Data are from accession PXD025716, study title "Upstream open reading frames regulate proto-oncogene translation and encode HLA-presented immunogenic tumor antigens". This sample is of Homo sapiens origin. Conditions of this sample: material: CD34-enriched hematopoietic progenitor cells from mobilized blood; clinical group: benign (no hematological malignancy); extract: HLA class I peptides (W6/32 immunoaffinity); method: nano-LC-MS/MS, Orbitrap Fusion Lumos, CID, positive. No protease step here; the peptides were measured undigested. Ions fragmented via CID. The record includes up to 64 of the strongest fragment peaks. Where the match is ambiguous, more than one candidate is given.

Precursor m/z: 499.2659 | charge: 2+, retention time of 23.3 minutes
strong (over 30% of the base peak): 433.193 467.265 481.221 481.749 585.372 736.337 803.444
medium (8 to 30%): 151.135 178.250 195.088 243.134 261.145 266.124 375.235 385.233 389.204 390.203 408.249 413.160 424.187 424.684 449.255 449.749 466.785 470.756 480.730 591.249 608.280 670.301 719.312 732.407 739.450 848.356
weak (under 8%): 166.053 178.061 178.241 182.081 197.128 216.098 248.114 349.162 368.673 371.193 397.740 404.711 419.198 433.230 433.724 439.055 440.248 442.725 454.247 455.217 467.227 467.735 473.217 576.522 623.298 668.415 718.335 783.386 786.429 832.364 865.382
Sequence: GHAM[Oxidation]PIRSL (high)
Mods: oxidation on M4 | Molecular formula: C42H72N14O12S | Explained intensity: 31% | Cleavages seen: 6 of 8 | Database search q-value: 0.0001 | Protein match: Superkiller complex protein 8 (SKIC8, Q9GZS3) | Precursor neutral mass: 996.517 Da | Order not fixed by the main ion series: P5-I6, S8-L9
Assigned peaks:
ion	m/z
y7	803.444
y5	585.372
parent-CH4SO++	467.265
y6	732.407
b2	195.088
b3	266.124
b4	413.160
b7++	390.203
y3	375.235
y7-CH4SO	739.450
y8++	470.756
b3-H2O	248.114
b6	623.298
b4-CH4SO	349.162
Looks chimeric with: QHEGGVQEL (2+, m/z 498.74): y2 261.145, y3 389.204, b6 608.280, b7 736.337, b8 865.382